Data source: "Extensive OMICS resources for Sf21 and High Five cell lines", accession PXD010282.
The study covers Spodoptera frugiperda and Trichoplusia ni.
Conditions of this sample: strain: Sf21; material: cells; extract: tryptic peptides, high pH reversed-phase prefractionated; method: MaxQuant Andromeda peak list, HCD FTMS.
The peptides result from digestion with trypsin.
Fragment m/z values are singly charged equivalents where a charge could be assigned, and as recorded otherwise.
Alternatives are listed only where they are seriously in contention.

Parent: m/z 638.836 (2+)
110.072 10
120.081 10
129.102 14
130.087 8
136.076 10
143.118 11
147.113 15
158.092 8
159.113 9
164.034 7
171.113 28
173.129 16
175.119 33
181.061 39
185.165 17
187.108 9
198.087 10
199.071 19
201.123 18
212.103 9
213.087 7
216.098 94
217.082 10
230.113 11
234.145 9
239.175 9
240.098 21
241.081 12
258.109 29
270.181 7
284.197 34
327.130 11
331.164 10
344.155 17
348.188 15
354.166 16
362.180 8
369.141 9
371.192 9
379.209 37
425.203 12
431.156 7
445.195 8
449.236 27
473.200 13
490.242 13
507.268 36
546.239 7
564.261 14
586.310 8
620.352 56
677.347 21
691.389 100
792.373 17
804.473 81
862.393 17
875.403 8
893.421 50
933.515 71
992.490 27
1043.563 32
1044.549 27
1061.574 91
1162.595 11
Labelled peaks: {"175.119": "y1+", "379.209": "y3+", "507.268": "y4+", "620.352": "y5+", "691.389": "y6+", "804.473": "y7+", "933.515": "y8+", "1061.574": "y9+", "216.098": "b2+", "344.155": "b3+", "473.200": "b4+", "158.092": "y1-NH3+", "362.180": "y3-NH3+", "490.242": "y4-NH3+", "1043.563": "y9-H2O+", "1044.549": "y9-NH3+", "586.310": "y10-H2O++", "198.087": "b2-H2O+", "199.071": "b2-NH3+", "327.130": "b3-NH3+", "230.113": "internal QE-CO", "240.098": "internal QE-H2O", "258.109": "internal QE", "371.192": "internal QEL", "120.081": "Imm-F"}
Best candidate: SQQELALQGFR 99%
Formula: C55H89N17O18
Theoretical neutral mass: 1275.6571 Da
Cleavages seen: 8 of 10
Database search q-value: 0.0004
Measured neutral mass: 1275.657 Da
Order not fixed by the main ion series: S1-Q2, G9-F10